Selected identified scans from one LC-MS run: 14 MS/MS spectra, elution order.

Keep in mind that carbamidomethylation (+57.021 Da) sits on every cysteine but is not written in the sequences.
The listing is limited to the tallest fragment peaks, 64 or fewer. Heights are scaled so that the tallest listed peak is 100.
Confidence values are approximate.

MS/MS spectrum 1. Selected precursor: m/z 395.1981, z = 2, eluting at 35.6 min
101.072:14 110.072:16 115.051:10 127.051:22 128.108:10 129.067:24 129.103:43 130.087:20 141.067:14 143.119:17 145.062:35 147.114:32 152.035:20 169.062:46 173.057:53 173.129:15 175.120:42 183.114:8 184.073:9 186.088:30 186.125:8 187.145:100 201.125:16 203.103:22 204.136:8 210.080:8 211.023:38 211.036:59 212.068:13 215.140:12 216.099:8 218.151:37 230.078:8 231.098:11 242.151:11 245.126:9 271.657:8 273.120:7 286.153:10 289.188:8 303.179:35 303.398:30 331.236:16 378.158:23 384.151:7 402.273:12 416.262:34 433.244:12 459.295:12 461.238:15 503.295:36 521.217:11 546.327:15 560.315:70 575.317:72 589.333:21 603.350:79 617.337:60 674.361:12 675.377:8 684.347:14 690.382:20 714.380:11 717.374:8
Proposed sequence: DGGGSLQR [near certain, 99%]
Fragment ions:
101.072 → Q immonium
145.062 → a2
173.057 → b2
175.120 → y1
212.068 → b3-H2O
230.078 → b3
271.657 → y5-H2O^2
286.153 → y2-NH3
303.179 → y2
416.262 → y3
503.295 → y4
560.315 → y5
617.337 → y6
674.361 → y7
Apparently also in the isolation window: GQGSGALAK [z=2] - y1 147.114, b2 186.088, y2 218.151, y3 331.236, y4 402.273, y5 459.295, y6 546.327, y7 603.350

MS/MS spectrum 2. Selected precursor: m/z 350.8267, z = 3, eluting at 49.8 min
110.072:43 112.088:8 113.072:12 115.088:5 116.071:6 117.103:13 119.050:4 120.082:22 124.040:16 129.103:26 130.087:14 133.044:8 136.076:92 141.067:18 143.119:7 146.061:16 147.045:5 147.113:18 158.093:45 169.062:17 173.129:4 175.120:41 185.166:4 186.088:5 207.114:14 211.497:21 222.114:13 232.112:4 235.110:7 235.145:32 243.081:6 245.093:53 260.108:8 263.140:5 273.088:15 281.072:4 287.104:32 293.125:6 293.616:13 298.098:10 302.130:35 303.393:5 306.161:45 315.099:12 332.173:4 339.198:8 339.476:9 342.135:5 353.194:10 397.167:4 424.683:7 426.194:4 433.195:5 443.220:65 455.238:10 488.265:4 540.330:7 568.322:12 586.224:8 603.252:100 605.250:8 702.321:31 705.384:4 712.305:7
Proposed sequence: NAYVCHMR [near certain, 99%]
Fragment ions:
110.072 → H immonium
112.088 → R-NH3 immonium
133.044 → C(cam) immonium
136.076 → Y immonium
158.093 → a2
169.062 → b2-NH3
175.120 → y1
186.088 → b2
207.114 → int. AY-CO
222.114 → y3^2
232.112 → int. VC-CO
235.110 → int. AY
235.145 → int. YV-CO
260.108 → int. VC
263.140 → int. YV
293.616 → y4-NH3^2
298.098 → int. CH
302.130 → y4^2
306.161 → y2
397.167 → int. VCH
424.683 → y6-NH3^2
426.194 → y3-NH3
433.195 → y6^2
443.220 → y3
586.224 → y4-NH3
603.252 → y4
702.321 → y5

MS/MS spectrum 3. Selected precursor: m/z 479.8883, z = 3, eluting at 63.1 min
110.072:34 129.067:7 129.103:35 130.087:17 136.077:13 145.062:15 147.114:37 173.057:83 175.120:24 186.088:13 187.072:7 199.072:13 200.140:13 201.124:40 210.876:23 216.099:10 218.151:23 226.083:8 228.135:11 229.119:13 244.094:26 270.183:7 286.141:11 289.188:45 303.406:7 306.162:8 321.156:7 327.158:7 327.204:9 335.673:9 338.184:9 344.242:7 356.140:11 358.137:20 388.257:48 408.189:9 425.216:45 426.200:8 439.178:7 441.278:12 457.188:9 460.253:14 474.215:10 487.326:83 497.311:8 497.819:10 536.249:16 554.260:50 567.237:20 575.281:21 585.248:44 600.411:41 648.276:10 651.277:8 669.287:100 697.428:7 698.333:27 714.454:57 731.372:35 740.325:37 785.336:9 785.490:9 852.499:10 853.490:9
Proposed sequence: SMHTQLADESYR [near certain, 99%]
Fragment ions:
110.072 → H immonium
136.077 → Y immonium
175.120 → y1
321.156 → y2-NH3
338.184 → y2
356.140 → b3
408.189 → y3-NH3
425.216 → y3
439.178 → b4-H2O
457.188 → b4
474.215 → parent-NH3^3
536.249 → y4-H2O
554.260 → y4
567.237 → b5-H2O
585.248 → b5
651.277 → y5-H2O
669.287 → y5
698.333 → b6
740.325 → y6
Apparently also in the isolation window: DGANIVVAAK [z=2] - y1 147.114, b2 173.057, y2 218.151, b3 244.094, y3 289.188, b4 358.137, y4 388.257, y5 487.326, y6 600.411, y7 714.454, y8 785.490

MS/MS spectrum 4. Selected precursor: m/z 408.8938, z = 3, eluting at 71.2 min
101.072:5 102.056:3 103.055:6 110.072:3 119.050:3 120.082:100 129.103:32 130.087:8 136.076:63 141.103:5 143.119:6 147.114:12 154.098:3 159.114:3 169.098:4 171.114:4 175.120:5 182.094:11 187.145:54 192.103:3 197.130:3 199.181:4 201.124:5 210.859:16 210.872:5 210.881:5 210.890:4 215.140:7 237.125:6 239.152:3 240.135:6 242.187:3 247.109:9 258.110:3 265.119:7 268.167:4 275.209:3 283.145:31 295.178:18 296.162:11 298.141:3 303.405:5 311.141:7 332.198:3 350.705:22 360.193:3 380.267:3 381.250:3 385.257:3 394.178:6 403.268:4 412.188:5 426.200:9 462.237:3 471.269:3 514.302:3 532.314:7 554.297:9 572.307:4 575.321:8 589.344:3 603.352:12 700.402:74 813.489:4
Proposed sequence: FYTIPAEQKK [near certain, 99%]
Fragment ions:
101.072 → Q immonium
102.056 → E immonium
120.082 → F immonium
129.103 → y1-H2O
130.087 → y1-NH3
136.076 → Y immonium
141.103 → int. PA-CO
147.114 → y1
169.098 → int. PA
187.145 → int. TI-CO
197.130 → int. TI-H2O
215.140 → int. TI
237.125 → int. YT-CO
247.109 → int. YT-H2O
258.110 → int. EQ
265.119 → int. YT
275.209 → y2
283.145 → a2
298.141 → int. PAE
311.141 → b2
350.705 → y6^2
385.257 → y3-H2O
394.178 → b3-H2O
403.268 → y3
412.188 → b3
426.200 → int. PAEQ
514.302 → y4-H2O
532.314 → y4
554.297 → int. PAEQK
603.352 → y5
700.402 → y6
813.489 → y7

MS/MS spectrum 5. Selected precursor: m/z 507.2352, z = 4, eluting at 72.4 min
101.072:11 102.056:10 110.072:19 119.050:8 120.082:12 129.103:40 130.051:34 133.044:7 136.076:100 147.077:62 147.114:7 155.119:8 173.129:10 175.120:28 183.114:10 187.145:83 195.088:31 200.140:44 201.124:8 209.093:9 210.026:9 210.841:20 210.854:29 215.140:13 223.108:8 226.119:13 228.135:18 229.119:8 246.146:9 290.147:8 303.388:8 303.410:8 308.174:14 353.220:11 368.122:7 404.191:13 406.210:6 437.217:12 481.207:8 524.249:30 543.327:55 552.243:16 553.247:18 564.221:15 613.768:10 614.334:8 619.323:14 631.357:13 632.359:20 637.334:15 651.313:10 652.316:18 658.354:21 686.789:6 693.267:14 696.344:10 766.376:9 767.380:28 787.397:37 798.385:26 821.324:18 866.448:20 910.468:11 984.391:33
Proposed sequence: GHIESLYNKYQECNDR [near certain, 99%]
Fragment ions:
101.072 → Q immonium
102.056 → E immonium
110.072 → H immonium
133.044 → C(cam) immonium
136.076 → Y immonium
175.120 → y1
195.088 → b2
290.147 → y2
308.174 → b3
404.191 → y3
406.210 → int. YNK
437.217 → b4
524.249 → b5
564.221 → y4
613.768 → y9^2
619.323 → b6-H2O
637.334 → b6
686.789 → y10-NH3^2
693.267 → y5
821.324 → y6
984.391 → y7

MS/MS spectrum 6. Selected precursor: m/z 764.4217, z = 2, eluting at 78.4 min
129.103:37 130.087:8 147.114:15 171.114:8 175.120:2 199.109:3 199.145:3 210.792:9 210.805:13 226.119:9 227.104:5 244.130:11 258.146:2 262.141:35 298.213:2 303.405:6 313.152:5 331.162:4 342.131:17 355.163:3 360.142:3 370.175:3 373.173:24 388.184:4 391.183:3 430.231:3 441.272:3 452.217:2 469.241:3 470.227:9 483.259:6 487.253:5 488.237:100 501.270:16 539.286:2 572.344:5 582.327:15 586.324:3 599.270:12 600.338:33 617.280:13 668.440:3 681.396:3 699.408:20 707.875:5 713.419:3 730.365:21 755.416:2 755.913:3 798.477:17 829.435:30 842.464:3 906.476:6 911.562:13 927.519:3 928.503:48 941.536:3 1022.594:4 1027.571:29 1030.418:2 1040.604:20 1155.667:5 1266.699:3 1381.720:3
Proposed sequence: LGSDKVVVLEPEDK [near certain, 99%]
Fragment ions:
129.103 → y1-H2O
130.087 → y1-NH3
147.114 → y1
171.114 → b2
199.109 → int. EP-CO
199.145 → int. VV
227.104 → int. EP
244.130 → y2-H2O
258.146 → b3
262.141 → y2
298.213 → int. VVV
313.152 → int. SDK-H2O
331.162 → int. SDK
342.131 → int. PED
355.163 → b4-H2O
373.173 → b4
388.184 → int. GSDK
391.183 → y3
430.231 → int. SDKV
441.272 → int. VVLE
470.227 → y4-H2O
483.259 → b5-H2O
488.237 → y4
501.270 → b5
572.344 → a6
582.327 → b6-H2O
599.270 → y5-H2O
600.338 → b6
617.280 → y5
681.396 → b7-H2O
699.408 → b7
707.875 → y13^2
730.365 → y6
755.416 → parent-H2O^2
755.913 → parent-NH3^2
798.477 → b8
829.435 → y7
911.562 → b9
928.503 → y8
1022.594 → b10-H2O
1027.571 → y9
1040.604 → b10
1155.667 → y10
1266.699 → b12
1381.720 → b13

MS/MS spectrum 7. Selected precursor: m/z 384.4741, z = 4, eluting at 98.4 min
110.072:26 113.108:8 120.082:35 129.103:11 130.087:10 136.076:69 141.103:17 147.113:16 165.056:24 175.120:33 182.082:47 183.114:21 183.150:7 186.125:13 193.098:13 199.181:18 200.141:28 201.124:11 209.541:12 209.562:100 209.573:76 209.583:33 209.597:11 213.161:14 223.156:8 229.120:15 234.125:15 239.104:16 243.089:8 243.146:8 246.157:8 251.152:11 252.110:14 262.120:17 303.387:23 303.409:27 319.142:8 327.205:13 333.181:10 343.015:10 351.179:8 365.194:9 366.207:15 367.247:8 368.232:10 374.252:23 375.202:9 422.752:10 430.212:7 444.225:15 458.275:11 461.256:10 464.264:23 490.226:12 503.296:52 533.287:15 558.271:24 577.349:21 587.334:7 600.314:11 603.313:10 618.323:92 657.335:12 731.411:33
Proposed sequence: NLLHNVLLDEARK [near certain, 99%]
Fragment ions:
110.072 → H immonium
129.103 → y1-H2O
130.087 → y1-NH3
147.113 → y1
200.141 → a2
243.146 → y4-H2O^2
327.205 → int. NVL
351.179 → int. HNV
365.194 → int. LHN
366.207 → y6^2
374.252 → y3
422.752 → y7^2
461.256 → b4-NH3
464.264 → int. LHNV
503.296 → y4
600.314 → y5-H2O
618.323 → y5
731.411 → y6

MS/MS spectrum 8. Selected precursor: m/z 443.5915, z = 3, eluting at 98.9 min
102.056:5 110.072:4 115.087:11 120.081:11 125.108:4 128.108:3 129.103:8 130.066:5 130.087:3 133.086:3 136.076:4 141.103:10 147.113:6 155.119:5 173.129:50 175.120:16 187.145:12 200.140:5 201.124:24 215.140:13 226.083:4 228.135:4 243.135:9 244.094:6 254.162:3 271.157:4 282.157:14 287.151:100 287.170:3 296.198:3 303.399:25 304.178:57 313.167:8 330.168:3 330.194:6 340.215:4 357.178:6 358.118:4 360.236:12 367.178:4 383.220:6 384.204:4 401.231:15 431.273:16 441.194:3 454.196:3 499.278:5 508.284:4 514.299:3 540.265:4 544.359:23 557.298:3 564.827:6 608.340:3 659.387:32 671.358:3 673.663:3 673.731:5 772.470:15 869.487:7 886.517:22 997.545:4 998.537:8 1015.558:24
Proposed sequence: LSIENLDLAGKR [near certain, 99%]
Fragment ions:
102.056 → E immonium
173.129 → a2
175.120 → y1
200.140 → int. NL-CO
201.124 → b2
215.140 → int. IE-CO
226.083 → int. EN-H2O
228.135 → int. NL
243.135 → int. IE
244.094 → int. EN
296.198 → b3-H2O
330.168 → int. SIE
330.194 → y6^2
357.178 → int. IEN
360.236 → y3
431.273 → y4
499.278 → y9-H2O^2
508.284 → y9^2
540.265 → b5-NH3
544.359 → y5
557.298 → b5
564.827 → y10^2
608.340 → y11^2
659.387 → y6
772.470 → y7
869.487 → y8-NH3
886.517 → y8
997.545 → y9-H2O
998.537 → y9-NH3
1015.558 → y9

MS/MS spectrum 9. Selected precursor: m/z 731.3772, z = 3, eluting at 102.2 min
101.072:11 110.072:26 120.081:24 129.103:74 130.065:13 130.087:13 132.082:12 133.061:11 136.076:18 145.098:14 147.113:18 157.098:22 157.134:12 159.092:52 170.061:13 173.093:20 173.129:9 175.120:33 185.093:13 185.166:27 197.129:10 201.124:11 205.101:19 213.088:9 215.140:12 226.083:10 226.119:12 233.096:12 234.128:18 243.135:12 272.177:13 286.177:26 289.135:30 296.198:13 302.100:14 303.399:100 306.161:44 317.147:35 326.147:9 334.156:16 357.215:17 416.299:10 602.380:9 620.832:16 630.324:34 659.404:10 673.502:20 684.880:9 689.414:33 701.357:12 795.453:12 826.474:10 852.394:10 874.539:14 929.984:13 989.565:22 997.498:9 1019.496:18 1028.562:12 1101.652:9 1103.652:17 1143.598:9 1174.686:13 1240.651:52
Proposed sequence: WFNQTFKPDTTHSWLKR [near certain, 99%]
Fragment ions:
101.072 → Q immonium
110.072 → H immonium
120.081 → F immonium
159.092 → W immonium
175.120 → y1
306.161 → a2
326.147 → int. THS
334.156 → b2
416.299 → y3
602.380 → y4
620.832 → y10^2
684.880 → y11^2
689.414 → y5
826.474 → y6
929.984 → y15^2
1028.562 → y8
1143.598 → y9
1240.651 → y10

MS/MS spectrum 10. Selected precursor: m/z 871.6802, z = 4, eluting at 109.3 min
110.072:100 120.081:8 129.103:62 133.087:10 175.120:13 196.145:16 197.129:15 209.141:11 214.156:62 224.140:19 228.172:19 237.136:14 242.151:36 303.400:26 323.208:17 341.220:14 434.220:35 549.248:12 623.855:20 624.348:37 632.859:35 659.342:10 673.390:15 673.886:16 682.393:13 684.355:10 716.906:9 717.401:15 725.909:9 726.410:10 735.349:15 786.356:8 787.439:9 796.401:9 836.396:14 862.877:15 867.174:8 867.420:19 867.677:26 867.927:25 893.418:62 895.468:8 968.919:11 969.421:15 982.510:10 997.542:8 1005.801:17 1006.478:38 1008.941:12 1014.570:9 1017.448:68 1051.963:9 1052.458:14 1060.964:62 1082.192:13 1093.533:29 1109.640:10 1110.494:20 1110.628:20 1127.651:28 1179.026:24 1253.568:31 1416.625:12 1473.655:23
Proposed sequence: QIVKPDVSFIHVSPPDNHGYCSLGTSVDCVR [near certain, 99%]
Fragment ions:
110.072 → H immonium
120.081 → F immonium
175.120 → y1
209.141 → int. HV-CO
214.156 → a2
224.140 → b2-H2O
228.172 → int. VK
237.136 → int. HV
242.151 → b2
323.208 → b3-H2O
341.220 → b3
434.220 → y3
549.248 → y4
623.855 → b11-H2O^2
624.348 → b11-NH3^2
632.859 → b11^2
659.342 → int. PDVSFI
673.390 → b12-H2O^2
673.886 → b12-NH3^2
682.393 → b12^2
716.906 → b13-H2O^2
717.401 → b13-NH3^2
725.909 → b13^2
726.410 → b13^2 iso1
735.349 → y6
786.356 → y21^3
836.396 → y7
862.877 → y15^2
867.174 → parent-H2O^4
867.420 → parent-NH3^4
867.677 → parent-NH3^4 iso1
867.927 → parent-NH3^4 iso2
893.418 → y8
968.919 → y17^2
969.421 → y17^2 iso1
997.542 → b9-NH3
1005.801 → y27^3
1008.941 → y18-NH3^2
1014.570 → b9
1017.448 → y18^2
1051.963 → y19-H2O^2
1052.458 → y19-NH3^2
1060.964 → y19^2
1093.533 → y10
1109.640 → b10-H2O
1110.494 → y20^2
1110.628 → b10-NH3
1127.651 → b10
1179.026 → y21^2
1253.568 → y11
1416.625 → y12
1473.655 → y13

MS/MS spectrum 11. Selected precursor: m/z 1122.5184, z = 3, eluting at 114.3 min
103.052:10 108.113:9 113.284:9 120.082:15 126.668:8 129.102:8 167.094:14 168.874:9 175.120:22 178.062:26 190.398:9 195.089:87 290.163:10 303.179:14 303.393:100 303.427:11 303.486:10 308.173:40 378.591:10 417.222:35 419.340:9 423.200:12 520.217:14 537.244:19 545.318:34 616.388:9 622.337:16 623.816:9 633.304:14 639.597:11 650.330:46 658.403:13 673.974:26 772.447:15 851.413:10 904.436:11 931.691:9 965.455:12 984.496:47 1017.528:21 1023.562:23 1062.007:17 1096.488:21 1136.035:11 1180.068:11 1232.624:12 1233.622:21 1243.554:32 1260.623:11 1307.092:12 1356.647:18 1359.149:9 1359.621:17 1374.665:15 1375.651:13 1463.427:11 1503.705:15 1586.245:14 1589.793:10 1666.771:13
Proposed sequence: GHLDNISNNMFIGATNYENNEMNNIKNQR [near certain, 99%]
Fragment ions:
120.082 → F immonium
167.094 → a2
175.120 → y1
195.089 → b2
290.163 → b3-H2O
303.179 → y2
308.173 → b3
417.222 → y3
423.200 → b4
520.217 → b5-NH3
537.244 → b5
545.318 → y4
622.337 → a6
633.304 → b6-NH3
650.330 → b6
658.403 → y5
772.447 → y6
851.413 → b8
965.455 → b9
1017.528 → y8
1062.007 → y18^2
1096.488 → b10
1243.554 → b11
1260.623 → y10
1356.647 → b12
1374.665 → y11
1503.705 → y12
1586.245 → y27^2
1666.771 → y13

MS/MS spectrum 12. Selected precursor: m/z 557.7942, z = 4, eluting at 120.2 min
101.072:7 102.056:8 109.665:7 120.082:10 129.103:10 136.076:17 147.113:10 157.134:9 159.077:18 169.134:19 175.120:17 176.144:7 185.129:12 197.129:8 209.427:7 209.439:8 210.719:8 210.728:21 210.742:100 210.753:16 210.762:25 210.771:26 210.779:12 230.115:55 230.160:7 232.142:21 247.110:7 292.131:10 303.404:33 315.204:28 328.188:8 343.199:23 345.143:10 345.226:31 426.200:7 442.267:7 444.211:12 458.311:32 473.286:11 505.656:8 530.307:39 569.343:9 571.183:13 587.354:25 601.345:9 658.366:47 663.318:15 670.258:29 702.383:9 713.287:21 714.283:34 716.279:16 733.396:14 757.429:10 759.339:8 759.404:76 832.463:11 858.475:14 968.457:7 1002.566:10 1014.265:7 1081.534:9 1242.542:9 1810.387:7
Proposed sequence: QYPVVDHAYDAIVVGAGGAGLR [very likely, 90%]
Fragment ions:
101.072 → a1
136.076 → Y immonium
175.120 → y1
292.131 → b2
345.226 → y3
473.286 → y5
530.307 → y6
601.345 → y7
658.366 → y8
757.429 → y9
1242.542 → b11-NH3

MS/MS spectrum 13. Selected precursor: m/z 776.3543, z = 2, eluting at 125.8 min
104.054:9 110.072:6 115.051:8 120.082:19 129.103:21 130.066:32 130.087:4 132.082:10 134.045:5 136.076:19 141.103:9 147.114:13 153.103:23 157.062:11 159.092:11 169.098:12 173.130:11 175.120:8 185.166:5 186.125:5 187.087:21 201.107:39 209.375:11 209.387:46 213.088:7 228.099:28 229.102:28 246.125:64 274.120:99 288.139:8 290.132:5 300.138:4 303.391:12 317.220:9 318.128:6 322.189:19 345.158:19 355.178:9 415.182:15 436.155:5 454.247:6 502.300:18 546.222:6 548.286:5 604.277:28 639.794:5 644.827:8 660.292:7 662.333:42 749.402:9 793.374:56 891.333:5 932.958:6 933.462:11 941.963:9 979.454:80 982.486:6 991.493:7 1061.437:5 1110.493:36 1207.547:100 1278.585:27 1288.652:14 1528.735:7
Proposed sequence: SWAPMWMCGQGLK [near certain, 99%]
Fragment ions:
104.054 → M immonium
129.103 → y1-H2O
130.087 → y1-NH3
141.103 → int. AP-CO
147.114 → y1
159.092 → W immonium
169.098 → int. AP
201.107 → int. PM-CO
229.102 → int. PM
246.125 → a2
274.120 → b2
290.132 → int. MW-CO
300.138 → int. APM
317.220 → y3
318.128 → int. MW
345.158 → b3
355.178 → int. WAP
415.182 → int. PMW
502.300 → y5
546.222 → int. PMWM
604.277 → y10^2
639.794 → y11^2
662.333 → y6
793.374 → y7
979.454 → y8
1110.493 → y9
1207.547 → y10
1278.585 → y11

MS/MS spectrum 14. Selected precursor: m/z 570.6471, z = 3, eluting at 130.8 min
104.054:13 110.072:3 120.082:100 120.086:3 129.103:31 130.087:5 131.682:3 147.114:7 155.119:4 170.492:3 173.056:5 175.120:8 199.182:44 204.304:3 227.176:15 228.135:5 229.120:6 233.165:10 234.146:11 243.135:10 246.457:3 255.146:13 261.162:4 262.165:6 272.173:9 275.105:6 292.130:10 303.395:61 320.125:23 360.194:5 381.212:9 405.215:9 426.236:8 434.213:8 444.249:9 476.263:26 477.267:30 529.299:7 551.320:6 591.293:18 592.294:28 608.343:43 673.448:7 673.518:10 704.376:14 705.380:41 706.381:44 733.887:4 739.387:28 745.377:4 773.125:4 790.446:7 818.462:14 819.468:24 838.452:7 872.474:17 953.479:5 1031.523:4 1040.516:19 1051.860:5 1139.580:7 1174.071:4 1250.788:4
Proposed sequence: LLTDKVSDVMGGLFSK [near certain, 99%]
Fragment ions:
104.054 → M immonium
120.082 → F immonium
129.103 → y1-H2O
130.087 → y1-NH3
147.114 → y1
199.182 → a2
227.176 → b2
228.135 → int. GGL
233.165 → int. LF-CO
234.146 → y2
261.162 → int. LF
381.212 → y3
405.215 → int. GLFS
444.249 → int. TDKV
477.267 → y4-NH3
551.320 → y5
608.343 → y6
739.387 → y7
838.452 → y8
872.474 → b8
953.479 → y9
1040.516 → y10
1139.580 → y11

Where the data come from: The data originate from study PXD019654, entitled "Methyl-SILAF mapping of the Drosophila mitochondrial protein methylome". The analysed material came from Drosophila melanogaster. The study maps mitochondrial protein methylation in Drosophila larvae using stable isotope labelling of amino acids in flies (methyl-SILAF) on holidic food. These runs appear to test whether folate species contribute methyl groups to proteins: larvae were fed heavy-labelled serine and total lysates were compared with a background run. The proteins had been digested by trypsin. Spectra were acquired by HCD fragmentation.